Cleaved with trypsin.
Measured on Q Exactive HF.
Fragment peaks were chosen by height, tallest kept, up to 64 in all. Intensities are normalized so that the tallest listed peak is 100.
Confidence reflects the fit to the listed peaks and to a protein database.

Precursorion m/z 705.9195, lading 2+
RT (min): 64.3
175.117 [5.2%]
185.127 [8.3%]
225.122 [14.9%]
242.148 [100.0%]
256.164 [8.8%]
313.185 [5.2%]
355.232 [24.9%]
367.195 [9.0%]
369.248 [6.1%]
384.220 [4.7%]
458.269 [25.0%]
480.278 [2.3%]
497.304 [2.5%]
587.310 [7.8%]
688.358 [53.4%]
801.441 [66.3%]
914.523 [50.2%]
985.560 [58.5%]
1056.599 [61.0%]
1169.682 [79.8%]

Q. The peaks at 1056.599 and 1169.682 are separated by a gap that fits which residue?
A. The separation is 113.083, consistent with leucine or isoleucine (L/I) at residue mass 113.084.

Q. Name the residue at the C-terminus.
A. Arginine, written R.

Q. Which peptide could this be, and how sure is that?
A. LQLAALITESPVR - confident

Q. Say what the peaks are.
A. {"175.117": "y1", "458.269": "y4", "587.310": "y5", "688.358": "y6", "801.441": "y7", "914.523": "y8", "985.560": "y9", "1056.599": "y10", "1169.682": "y11", "242.148": "b2", "355.232": "b3", "497.304": "b5", "225.122": "b2-NH3", "480.278": "b5-NH3", "185.127": "internal LA", "256.164": "internal LAA", "313.185": "internal QLA", "369.248": "internal LAAL", "384.220": "internal QLAA"}

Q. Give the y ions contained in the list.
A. y1, y4, y5, y6, y7, y8, y9, y10 and y11.

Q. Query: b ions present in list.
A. b2, b3 and b5.